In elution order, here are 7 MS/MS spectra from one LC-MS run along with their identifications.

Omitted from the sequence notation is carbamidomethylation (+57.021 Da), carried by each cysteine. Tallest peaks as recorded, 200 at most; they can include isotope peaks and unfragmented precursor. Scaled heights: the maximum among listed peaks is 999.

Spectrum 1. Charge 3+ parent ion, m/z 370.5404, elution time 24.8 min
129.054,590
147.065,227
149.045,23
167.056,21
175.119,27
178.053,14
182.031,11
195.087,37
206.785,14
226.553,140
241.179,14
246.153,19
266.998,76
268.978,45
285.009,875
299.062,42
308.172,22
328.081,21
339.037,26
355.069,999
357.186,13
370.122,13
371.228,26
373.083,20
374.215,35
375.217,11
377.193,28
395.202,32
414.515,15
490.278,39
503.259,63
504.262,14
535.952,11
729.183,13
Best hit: GHLSLVEQAR
Certainty: 0.90
Calculated mass: 1108.5989 Da; Backbone bonds with an ion: 7 of 9
Ions assigned: y1 175.119 | b2 195.087 | y2 246.153 | b3 308.172 | y3-NH3 357.186 | y3 374.215 | y3 iso1 375.217 | b4-H2O 377.193 | b4 395.202 | b5-H2O 490.278 | y4 503.259 | y4 iso1 504.262

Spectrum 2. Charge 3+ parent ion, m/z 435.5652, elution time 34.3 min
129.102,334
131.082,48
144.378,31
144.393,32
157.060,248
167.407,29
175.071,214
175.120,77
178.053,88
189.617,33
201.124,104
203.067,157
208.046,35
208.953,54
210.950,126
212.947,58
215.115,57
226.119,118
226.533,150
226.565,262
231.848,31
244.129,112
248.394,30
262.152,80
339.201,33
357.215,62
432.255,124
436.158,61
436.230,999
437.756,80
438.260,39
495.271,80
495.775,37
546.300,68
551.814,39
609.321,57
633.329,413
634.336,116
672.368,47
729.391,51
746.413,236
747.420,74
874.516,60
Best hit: SDIDKISNGLSR
Certainty: 0.99
Calculated mass: 1303.6732 Da; Backbone bonds with an ion: 10 of 11
Ions assigned: a2 175.071 | y1 175.120 | int(IS) 201.124 | b2 203.067 | int(DK) 244.129 | y2 262.152 | int(IDK) 357.215 | y4 432.255 | y8++ 437.756 | y8++ iso1 438.260 | y9++ 495.271 | y9++ iso1 495.775 | y5 546.300 | y10++ 551.814 | y11++ 609.321 | y6 633.329 | y6 iso1 634.336 | b6 672.368 | y7-NH3 729.391 | y7 746.413 | y7 iso1 747.420 | y8 874.516

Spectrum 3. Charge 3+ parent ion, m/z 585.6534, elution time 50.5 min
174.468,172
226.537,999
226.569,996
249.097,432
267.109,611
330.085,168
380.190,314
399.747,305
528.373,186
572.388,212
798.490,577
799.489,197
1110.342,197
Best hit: EHIIFTTDPEKGVLR
Certainty: 0.90
Calculated mass: 1753.9363 Da; Backbone bonds with an ion: 4 of 14
Ions assigned: b2-H2O 249.097 | b2 267.109 | b3 380.190 | y7++ 399.747 | y5 572.388 | y7 798.490 | y7 iso1 799.489

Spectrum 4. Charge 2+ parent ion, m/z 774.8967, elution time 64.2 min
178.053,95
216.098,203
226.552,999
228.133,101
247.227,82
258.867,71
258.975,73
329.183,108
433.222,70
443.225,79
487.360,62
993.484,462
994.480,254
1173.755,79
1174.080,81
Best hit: NTLNLPQTNFQMK
Certainty: 0.90
Calculated mass: 1547.7766 Da; Backbone bonds with an ion: 4 of 12
Ions assigned: b2 216.098 | b3 329.183 | b4 443.225 | y8 993.484 | y8 iso1 994.480

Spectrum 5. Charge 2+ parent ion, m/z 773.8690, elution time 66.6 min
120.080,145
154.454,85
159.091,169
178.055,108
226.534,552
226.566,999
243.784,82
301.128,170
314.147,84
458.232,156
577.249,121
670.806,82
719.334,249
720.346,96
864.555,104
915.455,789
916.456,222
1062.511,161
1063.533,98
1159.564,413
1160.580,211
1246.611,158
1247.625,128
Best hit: WNSPFPVAADESAR
Certainty: 0.90
Calculated mass: 1545.7212 Da; Backbone bonds with an ion: 6 of 13
Ions assigned: immonium F 120.080 | immonium W 159.091 | b2 301.128 | y9++ 458.232 | y5 577.249 | y7 719.334 | y9 915.455 | y9 iso1 916.456 | y10 1062.511 | y11 1159.564 | y12 1246.611 | y12 iso1 1247.625

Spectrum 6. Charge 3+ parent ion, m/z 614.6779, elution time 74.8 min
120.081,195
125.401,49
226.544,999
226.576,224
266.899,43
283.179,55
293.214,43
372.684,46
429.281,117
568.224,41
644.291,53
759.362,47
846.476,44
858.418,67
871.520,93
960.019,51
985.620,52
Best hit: VPCAFSPVITVLEPGKK
Certainty: 0.90
Calculated mass: 1841.0121 Da; Backbone bonds with an ion: 4 of 16
Ions assigned: immonium F 120.081 | int(PGK) 283.179 | y4 429.281 | b6-H2O 644.291 | b7 759.362 | b8 858.418 | y8 871.520

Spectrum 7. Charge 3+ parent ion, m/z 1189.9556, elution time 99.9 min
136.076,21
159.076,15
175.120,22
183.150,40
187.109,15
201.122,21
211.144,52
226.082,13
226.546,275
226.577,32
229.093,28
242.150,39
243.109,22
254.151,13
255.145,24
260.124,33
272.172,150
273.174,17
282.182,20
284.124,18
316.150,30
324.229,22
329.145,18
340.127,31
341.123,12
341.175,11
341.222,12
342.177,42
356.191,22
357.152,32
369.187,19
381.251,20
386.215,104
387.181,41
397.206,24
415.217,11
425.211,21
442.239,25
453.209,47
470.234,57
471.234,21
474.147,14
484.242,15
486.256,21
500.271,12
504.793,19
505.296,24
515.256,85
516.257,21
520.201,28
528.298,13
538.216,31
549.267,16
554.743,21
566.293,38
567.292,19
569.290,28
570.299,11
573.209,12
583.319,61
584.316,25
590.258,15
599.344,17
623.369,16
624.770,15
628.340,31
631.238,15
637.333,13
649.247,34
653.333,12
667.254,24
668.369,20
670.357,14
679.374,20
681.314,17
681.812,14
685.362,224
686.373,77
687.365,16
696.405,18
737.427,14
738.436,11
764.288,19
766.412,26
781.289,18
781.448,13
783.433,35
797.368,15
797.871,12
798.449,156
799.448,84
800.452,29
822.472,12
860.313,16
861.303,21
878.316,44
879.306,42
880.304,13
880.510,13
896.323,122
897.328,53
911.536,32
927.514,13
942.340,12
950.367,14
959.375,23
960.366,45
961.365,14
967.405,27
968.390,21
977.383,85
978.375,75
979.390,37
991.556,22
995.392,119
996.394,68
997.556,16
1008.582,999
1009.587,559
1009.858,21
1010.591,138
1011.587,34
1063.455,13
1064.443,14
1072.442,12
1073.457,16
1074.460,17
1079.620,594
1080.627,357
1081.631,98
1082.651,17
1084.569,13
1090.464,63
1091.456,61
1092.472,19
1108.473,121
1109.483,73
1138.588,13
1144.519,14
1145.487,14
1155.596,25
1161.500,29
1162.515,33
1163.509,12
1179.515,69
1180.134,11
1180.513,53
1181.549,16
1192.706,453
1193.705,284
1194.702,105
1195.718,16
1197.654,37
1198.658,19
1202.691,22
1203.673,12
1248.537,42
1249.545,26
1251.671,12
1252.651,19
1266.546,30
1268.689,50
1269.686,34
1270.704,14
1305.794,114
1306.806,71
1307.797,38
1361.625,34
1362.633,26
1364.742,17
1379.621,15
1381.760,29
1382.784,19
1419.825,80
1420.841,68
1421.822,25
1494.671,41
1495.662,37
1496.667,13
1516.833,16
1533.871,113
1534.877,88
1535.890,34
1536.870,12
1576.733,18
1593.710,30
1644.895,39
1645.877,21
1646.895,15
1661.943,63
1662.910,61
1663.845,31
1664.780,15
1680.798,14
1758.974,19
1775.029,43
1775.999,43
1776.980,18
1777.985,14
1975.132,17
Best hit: TGTYDENDVIASLDVSILQNNLLAPILGIENPR
Certainty: 0.99
Calculated mass: 3566.8468 Da; Backbone bonds with an ion: 29 of 32
Ions assigned: immonium Y 136.076 | b2 159.076 | y1 175.120 | int(PI-CO) 183.150 | int(VS) 187.109 | int(SL) 201.122 | int(PI) 211.144 | int(NN) 229.093 | int(LQ) 242.150 | int(QN) 243.109 | y2-NH3 255.145 | b3 260.124 | y2 272.172 | y2 iso1 273.174 | int(LAP) 282.182 | int(SLD) 316.150 | int(PIL) 324.229 | int(NDV) 329.145 | int(NNL) 342.177 | int(LQN) 356.191 | int(QNN) 357.152 | y3-NH3 369.187 | int(PILG) 381.251 | y3 386.215 | int(SLDV) 415.217 | int(LQNN) 470.234 | int(LQNN) iso1 471.234 | int(DEND) 474.147 | y9++ 504.793 | y4 515.256 | y4 iso1 516.257 | b5-H2O 520.201 | b5 538.216 | y5 628.340 | b6-H2O 649.247 | b6 667.254 | y6 685.362 | b7 781.289 | y7 798.449 | y7 iso1 799.448 | y7 iso2 800.452 | y15-H2O++ 822.472 | b8-H2O 878.316 | b8-NH3 879.306 | b8-NH3 iso1 880.304 | b8 896.323 | b8 iso1 897.328 | y8 911.536 | a9 967.405 | b9-H2O 977.383 | y9-NH3 991.556 | b9 995.392 | b9 iso1 996.394 | y9 1008.582 | y9 iso1 1009.587 | y9 iso2 1010.591 | y9 iso3 1011.587 | y10 1079.620 | y10 iso1 1080.627 | y10 iso2 1081.631 | b10-H2O 1090.464 | b10 1108.473 | b10 iso1 1109.483 | b11-H2O 1161.500 | b11 1179.515 | b11 iso1 1180.513 | y11 1192.706 | y11 iso1 1193.705 | y11 iso2 1194.702 | b12-H2O 1248.537 | b12-H2O iso1 1249.545 | b12 1266.546 | y12 1305.794 | y12 iso1 1306.806 | b13-H2O 1361.625 | b13-H2O iso1 1362.633 | b13 1379.621 | y13 1419.825 | b14 1494.671 | b14 iso1 1495.662 | b14 iso2 1496.667 | y14-NH3 1516.833 | y14 1533.871 | y14 iso1 1534.877 | y14 iso2 1535.890 | b15 1593.710 | y15-NH3 1644.895 | y30-H2O++ 1645.877 | y15 1661.943 | y16 1775.029 | y18 1975.132

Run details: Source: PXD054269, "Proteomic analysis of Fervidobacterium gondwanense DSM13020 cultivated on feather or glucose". In terms of species, the sample is from Fervidobacterium gondwanense DSM 13020. Digestion of the proteins employed trypsin. The mass spectrometer was Orbitrap Exploris 480.